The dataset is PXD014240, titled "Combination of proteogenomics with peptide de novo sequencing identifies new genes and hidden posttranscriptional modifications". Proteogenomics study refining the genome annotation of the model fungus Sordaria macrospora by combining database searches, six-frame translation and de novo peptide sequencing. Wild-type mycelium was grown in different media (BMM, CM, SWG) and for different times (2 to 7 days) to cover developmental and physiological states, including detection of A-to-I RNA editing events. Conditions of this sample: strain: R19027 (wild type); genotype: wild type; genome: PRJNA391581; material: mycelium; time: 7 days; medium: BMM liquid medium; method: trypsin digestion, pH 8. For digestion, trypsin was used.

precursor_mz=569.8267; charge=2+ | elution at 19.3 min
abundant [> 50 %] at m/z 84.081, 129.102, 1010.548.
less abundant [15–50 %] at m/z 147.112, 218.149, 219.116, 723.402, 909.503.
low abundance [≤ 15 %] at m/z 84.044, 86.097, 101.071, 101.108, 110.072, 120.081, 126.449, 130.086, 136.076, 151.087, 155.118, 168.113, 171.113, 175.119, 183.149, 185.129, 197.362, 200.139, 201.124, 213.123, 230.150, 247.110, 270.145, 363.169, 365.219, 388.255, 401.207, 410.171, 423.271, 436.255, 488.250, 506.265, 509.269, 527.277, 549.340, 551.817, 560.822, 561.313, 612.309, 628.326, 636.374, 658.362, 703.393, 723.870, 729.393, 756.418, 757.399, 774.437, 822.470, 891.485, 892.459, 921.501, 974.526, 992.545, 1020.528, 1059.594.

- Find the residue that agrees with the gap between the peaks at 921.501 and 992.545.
  Gap: 71.044 | Match: alanine (A) | Residue mass: 71.037

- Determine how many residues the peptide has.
  A total of 11 residues.

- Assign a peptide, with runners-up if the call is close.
  KTSVSSIAFAK (firm, 99%)

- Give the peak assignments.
  84.081: immonium K-NH3; 86.097: immonium L/I; 101.108: a1; 120.081: immonium F; 129.102: y1-H2O; 130.086: y1-NH3; 147.112: y1; 185.129: internal-IA; 200.139: y2-H2O; 201.124: y2-NH3; 213.123: b2-NH3; 218.149: y2; 230.150: b2; 365.219: y3; 436.255: y4; 549.340: y5; 560.822: p-H2O++; 561.313: p-NH3++; 636.374: y6; 703.393: b7; 723.402: y7; 756.418: b8-H2O; 774.437: b8; 822.470: y8; 891.485: y9-H2O; 909.503: y9; 921.501: b9; 974.526: b10-H2O; 992.545: b10; 1010.548: y10

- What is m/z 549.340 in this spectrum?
  The ion observed at m/z 549.340 is y5. It represents the last 5 residues (IAFAK), charge 1+.